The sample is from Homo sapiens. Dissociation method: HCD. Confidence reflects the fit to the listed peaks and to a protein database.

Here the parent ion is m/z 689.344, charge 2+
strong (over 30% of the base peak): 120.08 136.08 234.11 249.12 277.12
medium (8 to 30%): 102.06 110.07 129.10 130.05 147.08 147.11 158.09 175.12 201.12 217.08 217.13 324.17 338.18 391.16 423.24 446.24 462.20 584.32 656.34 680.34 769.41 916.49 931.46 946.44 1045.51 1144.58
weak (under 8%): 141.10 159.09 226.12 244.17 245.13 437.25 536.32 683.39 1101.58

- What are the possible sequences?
  FENAFLSHVVSQ, very high, 99%

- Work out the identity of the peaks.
  147.08 y1; 234.11 y2; 656.34 y6; 916.49 y8; 1101.58 y10; 277.12 b2; 391.16 b3; 462.20 b4; 946.44 b8; 1045.51 b9; 1144.58 b10; 130.05 y1-NH3; 217.08 y2-NH3; 249.12 a2; 680.34 precursor-H2O(2+); 201.12 int LS; 324.17 int SHV; 338.18 int LSH; 423.24 int SHVV; 437.25 int LSHV; 102.06 immonium E; 110.07 immonium H; 120.08 immonium F

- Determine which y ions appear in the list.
  y1, y2, y6, y8 and y10.

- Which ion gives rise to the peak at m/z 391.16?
  The peak at m/z 391.16 is the ion b3, which here means the first 3 residues (FEN), charge 1+.